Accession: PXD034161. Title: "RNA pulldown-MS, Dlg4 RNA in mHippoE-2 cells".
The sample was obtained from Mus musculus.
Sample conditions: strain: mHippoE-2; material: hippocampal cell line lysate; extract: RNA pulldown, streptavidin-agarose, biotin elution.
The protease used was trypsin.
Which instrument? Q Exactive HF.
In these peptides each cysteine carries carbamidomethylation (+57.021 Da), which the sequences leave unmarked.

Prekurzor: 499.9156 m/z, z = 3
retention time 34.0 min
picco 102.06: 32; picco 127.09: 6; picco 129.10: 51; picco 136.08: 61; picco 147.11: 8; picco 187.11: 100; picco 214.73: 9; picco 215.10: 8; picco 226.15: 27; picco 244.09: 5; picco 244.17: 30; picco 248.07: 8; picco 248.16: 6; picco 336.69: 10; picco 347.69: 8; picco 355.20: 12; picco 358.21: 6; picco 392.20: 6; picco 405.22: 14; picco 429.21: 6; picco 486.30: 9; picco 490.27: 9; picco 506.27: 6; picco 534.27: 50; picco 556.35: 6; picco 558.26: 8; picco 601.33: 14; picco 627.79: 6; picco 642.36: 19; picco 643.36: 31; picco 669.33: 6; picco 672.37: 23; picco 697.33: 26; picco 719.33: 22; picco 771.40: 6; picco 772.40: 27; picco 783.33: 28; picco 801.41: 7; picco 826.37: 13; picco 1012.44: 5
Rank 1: RTFEYEADKNPK - 99%
Modifications: none
Calculated monoisotopic mass: 1496.7260 Da
Bond coverage: 9 of 11
Protein: DENN domain-containing protein 2B (Dennd2b, Q924W7)
Precursor neutral mass: 1496.725 Da
Order not shown by the fragments: R1-F3
Assignments:
* 102.06 = E immonium
* 129.10 = y(1)-18
* 136.08 = Y immonium
* 147.11 = y(1)
* 226.15 = y(2)-18
* 244.17 = y(2)
* 336.69 = y(6)(2+)
* 358.21 = y(3)
* 392.20 = y(7)-18(2+)
* 405.22 = b(3)
* 429.21 = int(ADKN)
* 486.30 = y(4)
* 506.27 = a(4)
* 534.27 = b(4)
* 601.33 = y(5)
* 627.79 = b(10)(2+)
* 669.33 = a(5)
* 672.37 = y(6)
* 697.33 = b(5)
* 801.41 = y(7)
* 826.37 = b(6)
* 1012.44 = b(8)